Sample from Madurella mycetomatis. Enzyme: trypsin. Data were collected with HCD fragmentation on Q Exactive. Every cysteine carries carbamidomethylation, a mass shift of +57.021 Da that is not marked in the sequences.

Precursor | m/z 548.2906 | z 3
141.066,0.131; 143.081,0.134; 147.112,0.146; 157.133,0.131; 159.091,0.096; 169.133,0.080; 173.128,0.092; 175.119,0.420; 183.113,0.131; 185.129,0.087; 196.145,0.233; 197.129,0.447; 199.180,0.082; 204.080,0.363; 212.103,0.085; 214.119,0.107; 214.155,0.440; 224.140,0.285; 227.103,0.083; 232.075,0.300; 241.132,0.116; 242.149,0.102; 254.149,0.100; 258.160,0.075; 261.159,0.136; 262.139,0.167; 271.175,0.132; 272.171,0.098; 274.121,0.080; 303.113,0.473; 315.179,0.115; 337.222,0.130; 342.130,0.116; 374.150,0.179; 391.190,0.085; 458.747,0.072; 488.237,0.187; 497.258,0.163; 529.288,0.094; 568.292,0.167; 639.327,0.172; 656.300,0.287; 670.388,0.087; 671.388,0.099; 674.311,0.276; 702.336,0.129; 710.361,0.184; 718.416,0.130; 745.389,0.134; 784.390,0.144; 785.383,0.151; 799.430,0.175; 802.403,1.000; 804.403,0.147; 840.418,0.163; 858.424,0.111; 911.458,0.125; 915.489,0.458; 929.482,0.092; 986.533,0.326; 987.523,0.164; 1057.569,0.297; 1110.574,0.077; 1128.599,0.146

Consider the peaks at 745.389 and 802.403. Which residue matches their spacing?
gap=57.014; residue=glycine (G); residue mass=57.021

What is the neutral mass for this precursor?
Using (m/z − 1.00728) × 3, the mass is 1641.850 Da.

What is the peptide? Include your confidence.
1) QLICAAAIGTRPEDK (confidence 99%)

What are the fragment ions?
* 147.11 = y1
* 262.14 = y2
* 488.24 = y4
* 745.39 = y6
* 802.40 = y7
* 915.49 = y8
* 986.53 = y9
* 1057.57 = y10
* 529.29 = y10 2+
* 1128.60 = y11
* 242.15 = b2
* 374.15 = y3-NH3
* 784.39 = y7-H2O
* 785.38 = y7-NH3
* 224.14 = b2-H2O
* 337.22 = b3-H2O
* 497.26 = b4-H2O
* 568.29 = b5-H2O
* 639.33 = b6-H2O
* 710.36 = b7-H2O
* 214.16 = a2
* 143.08 = internal-AA
* 157.13 = internal-AI-CO
* 185.13 = internal-AI
* 204.08 = internal-CA-CO
* 214.12 = internal-AAA
* 227.10 = internal-PE
* 232.08 = internal-CA
* 274.12 = internal-IC
* 303.11 = internal-CAA
* 315.18 = internal-GTR
* 342.13 = internal-PED

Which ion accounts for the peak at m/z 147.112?
m/z 147.112 is due to y1, that is, the last residue (K), charge 1+.

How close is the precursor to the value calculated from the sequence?
Calculated m/z 548.2909 implies an error of -0.5 ppm.